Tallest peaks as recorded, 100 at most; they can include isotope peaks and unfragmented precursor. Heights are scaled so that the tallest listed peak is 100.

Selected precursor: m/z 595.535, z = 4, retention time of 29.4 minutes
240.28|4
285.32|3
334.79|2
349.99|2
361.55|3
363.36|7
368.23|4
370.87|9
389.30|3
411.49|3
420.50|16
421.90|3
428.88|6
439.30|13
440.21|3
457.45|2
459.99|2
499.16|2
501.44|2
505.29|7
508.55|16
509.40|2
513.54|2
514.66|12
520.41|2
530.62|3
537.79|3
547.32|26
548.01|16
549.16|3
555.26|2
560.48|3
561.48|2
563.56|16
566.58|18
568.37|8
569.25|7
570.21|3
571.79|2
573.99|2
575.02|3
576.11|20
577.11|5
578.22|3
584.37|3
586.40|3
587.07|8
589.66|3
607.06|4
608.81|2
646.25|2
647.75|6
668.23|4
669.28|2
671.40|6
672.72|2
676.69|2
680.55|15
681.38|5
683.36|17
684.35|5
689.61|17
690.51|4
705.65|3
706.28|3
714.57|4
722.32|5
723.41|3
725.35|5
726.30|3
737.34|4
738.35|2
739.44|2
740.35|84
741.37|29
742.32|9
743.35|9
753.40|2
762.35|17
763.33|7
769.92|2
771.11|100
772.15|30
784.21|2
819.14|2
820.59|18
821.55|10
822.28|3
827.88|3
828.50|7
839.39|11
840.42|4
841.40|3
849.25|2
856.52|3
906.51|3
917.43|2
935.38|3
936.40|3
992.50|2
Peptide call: HQGVM(ox)VGMGQK(+6)DSYVGDEAQSK(+6)
Estimated probability: 0.98
Molecular formula: C85[13C]12H155N29O36S2; Bond coverage: 9 of 21; Neutral mass: 2378.111 Da
Fragment annotation:
ion	m/z
b14 2+	771.11
y7	740.35
y7 M+1	741.37
b15 3+	547.32
b15 2+	820.59
b16 3+	566.58
y6	683.36
b13 2+	689.61
y8 2+	420.50
b13-H2O 2+ or y19-H2O 3+	680.55
y4	439.30
b14 3+	514.66
y8 or b8-NH3	839.39
y7 2+	370.87
y5	568.37
b7	725.35
y6 M+1	684.35
y7-H2O	722.32
y2	240.28
y3	368.23
y4 M+1	440.21
y15 2+	827.88
b7 M+1	726.30

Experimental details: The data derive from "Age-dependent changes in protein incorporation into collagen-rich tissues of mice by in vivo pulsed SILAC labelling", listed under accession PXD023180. Sample origin: Mus musculus. Recorded for this sample: treatment: pulsed SILAC heavy lysine diet. The sample was digested using trypsin. Method used for fragmentation: CID. Fragments were measured at unit resolution, so match them within 0.5 m/z.